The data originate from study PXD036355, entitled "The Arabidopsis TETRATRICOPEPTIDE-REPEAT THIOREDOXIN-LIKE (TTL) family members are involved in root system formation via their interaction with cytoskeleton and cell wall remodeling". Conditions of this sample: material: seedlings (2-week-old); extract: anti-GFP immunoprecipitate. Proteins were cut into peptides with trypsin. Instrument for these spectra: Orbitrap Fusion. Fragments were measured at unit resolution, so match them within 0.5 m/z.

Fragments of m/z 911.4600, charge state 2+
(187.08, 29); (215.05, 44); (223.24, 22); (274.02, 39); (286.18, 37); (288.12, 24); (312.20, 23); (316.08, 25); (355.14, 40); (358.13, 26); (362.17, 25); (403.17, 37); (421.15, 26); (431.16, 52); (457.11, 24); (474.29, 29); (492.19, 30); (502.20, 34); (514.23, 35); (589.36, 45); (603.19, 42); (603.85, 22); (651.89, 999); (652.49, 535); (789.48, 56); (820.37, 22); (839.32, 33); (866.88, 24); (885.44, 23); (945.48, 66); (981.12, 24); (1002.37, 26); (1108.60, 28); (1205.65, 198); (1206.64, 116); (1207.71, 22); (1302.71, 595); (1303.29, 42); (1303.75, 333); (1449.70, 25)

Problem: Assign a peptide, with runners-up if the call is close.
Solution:
1. VDASFPPYGVTVGQATGR | 0.99

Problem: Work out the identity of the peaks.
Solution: 789.48: y(8); 945.48: y(10); 1108.60: y(11); 1205.65: y(12); 1302.71: y(13); 651.89: y(13)^2; 1449.70: y(14); 286.18: b(3); 514.23: y(5)-H2O; 355.14: b(4)-H2O; 502.20: b(5)-H2O; 187.08: a(2); 492.19: a(5); 1206.64: y(12) 13C

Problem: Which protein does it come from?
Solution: Inactive GDSL esterase/lipase-like protein 25 (MVP1, Q7XA74), residues 74 to 91; number of other genes with the same peptide: 3.

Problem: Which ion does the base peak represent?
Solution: m/z 651.89, ion y(13)^2, the last 13 residues (PPYGVTVGQATGR), charge 2+.